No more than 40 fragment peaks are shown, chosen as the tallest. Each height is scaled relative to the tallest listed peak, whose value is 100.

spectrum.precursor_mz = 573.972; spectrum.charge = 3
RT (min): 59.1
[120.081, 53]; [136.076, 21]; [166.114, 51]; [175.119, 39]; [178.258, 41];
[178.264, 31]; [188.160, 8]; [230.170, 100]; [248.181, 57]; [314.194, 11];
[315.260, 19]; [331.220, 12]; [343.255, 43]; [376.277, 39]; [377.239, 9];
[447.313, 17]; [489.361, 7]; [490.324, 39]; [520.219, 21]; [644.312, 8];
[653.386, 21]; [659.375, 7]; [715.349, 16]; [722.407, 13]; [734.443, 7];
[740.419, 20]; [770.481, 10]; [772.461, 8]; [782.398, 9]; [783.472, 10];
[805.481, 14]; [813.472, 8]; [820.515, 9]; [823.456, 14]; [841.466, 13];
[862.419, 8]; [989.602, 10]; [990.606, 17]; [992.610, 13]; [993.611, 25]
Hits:
* [+229.1629]-LFYSTFATNDRR, 99%
Elemental formula: C75[13C]4H119N20[15N]O22
Theoretical neutral mass: 1718.8943 Da
Intensity explained: 58%
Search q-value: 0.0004
Organism: Cricetulus griseus
Precursor neutral mass: 1718.894 Da
Order taken from the database: F6-D10
Ions assigned:
230.17 → tag ion
120.08 → immonium F
166.11 → y2²⁺
343.26 → b1
490.32 → b2
175.12 → y1
136.08 → immonium Y
653.39 → b3
740.42 → b4
315.26 → a1
715.35 → y6-NH3
823.46 → b5-H2O
841.47 → b5
722.41 → b4-H2O
331.22 → y2
314.19 → y2-NH3
644.31 → y5-NH3
862.42 → y7-NH3
813.47 → a5

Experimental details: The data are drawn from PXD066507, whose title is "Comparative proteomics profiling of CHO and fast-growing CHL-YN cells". The sample material stems from Cricetulus griseus. Sample conditions: tmt channels: CHO-K1-IgG cells, CHL-YN-IgG cells, lung tissue (triplicates); fraction: 23. Proteolysis was carried out with trypsin. Mass spectrometer Orbitrap Fusion Lumos, fragmentation HCD.